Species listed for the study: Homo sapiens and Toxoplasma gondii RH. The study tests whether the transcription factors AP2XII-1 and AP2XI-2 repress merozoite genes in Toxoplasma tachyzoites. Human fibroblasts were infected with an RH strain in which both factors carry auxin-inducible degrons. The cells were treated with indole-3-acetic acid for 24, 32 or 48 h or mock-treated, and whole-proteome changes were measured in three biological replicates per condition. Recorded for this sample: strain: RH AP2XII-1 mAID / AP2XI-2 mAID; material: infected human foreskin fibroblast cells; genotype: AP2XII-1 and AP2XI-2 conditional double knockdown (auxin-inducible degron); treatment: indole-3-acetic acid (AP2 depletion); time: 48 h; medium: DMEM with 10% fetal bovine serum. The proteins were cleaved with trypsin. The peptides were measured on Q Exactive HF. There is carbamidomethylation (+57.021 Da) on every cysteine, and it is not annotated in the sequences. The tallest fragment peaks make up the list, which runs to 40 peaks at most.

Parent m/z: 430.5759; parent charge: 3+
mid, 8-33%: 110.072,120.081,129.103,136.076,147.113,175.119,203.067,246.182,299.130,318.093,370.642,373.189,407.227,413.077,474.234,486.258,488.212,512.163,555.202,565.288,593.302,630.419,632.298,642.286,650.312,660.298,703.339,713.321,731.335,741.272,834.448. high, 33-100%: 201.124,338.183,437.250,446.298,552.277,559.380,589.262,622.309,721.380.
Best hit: TPFQDAALSIVK, probability 0.99
Modifications: none | Backbone bonds with an ion: 7 of 11 | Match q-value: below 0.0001 | Residues the ladder does not order: T1-Q4, S9-I10
Interpreted peaks:
147.113 y(1)
246.182 y(2)
446.298 y(4)
559.380 y(5)
630.419 y(6)
474.234 b(4)
589.262 b(5)
660.298 b(6)
731.335 b(7)
129.103 y(1)-H2O
642.286 b(6)-H2O
713.321 b(7)-H2O
703.339 a(7)
373.189 internal PFQ
488.212 internal PFQD
120.081 immonium F